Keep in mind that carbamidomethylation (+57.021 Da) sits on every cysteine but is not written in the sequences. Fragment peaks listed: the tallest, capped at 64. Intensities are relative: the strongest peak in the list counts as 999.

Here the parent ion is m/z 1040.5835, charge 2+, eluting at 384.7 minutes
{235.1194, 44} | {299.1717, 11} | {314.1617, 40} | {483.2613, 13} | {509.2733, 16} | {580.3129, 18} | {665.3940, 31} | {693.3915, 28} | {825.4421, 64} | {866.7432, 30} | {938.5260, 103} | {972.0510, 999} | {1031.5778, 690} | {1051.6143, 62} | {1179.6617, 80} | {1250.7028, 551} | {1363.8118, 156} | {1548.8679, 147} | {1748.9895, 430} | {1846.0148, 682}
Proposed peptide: HPPSLNAIAQLLSTVLYSR [very high]
Modified residues: none
Chemical formula: C94H154N26O27
Precursor error: +2.3 ppm
Matched intensity: 97%
Bond coverage: 10 of 18
Neutral mass: 2079.152 Da
Stretches of unproven order: S4-L5, N6-A7, S13-R19
Identified fragments:
235.1194: b2
299.1717: internal-LNA
314.1617: b3-H2O
509.2733: internal-PPSLN
825.4421: y7
938.5260: y8
972.0510: y18++
1031.5778: prec-H2O++
1051.6143: y9
1179.6617: y10
1250.7028: y11
1363.8118: y12
1548.8679: y14
1748.9895: y16
1846.0148: y17

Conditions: Species in the dataset: Homo sapiens and Toxoplasma gondii RH. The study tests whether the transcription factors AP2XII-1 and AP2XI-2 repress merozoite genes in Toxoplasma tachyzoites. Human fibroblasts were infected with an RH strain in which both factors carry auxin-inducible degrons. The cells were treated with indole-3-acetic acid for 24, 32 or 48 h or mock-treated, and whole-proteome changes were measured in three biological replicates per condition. Digested with trypsin. The peptides were measured on Q Exactive HF.